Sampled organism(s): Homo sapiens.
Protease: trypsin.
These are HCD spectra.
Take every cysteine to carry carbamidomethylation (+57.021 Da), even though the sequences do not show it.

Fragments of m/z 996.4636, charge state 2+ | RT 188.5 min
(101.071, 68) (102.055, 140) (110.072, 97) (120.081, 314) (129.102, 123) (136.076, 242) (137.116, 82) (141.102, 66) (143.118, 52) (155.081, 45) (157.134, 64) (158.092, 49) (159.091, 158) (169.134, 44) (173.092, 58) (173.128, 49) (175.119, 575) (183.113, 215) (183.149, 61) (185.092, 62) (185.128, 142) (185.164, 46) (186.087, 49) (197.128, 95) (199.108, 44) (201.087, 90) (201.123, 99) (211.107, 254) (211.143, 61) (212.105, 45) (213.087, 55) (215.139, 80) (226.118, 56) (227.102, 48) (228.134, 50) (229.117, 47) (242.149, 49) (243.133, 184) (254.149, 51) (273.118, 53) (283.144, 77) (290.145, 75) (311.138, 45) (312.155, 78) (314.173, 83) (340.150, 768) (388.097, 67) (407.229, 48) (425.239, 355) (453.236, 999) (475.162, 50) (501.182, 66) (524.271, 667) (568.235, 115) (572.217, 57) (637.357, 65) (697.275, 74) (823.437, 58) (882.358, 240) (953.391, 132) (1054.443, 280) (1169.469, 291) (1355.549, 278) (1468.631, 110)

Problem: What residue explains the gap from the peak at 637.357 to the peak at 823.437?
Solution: The gap comes to 186.080. The residue that fits is tryptophan (W), residue mass 186.079.

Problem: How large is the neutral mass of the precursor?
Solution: 1990.913 Da; that is (m/z − 1.00728) times 2.

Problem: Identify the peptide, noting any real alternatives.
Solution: [Carbamyl]-PVNLGLWDTAGQEDYDR
Estimated probability: 0.99

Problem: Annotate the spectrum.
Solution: 101.071 (imm Q), 102.055 (imm E), 136.076 (imm Y), 158.092 (y1-NH3), 159.091 (imm W), 175.119 (y1), 273.118 (y2-NH3), 290.145 (y2), 568.235 (y4), 637.357 (b6), 697.275 (y5), 823.437 (b7), 882.358 (y7), 953.391 (y8), 1054.443 (y9), 1169.469 (y10), 1355.549 (y11), 1468.631 (y12)

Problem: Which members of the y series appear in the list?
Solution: y1, y2, y4, y5, y7, y8, y9, y10, y11 and y12.

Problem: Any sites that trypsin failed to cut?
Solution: Missed cleavages: none.

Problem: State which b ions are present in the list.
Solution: b6 and b7.

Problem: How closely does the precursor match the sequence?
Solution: The theoretical value, m/z 996.4583, yields a relative error of +5.3 ppm.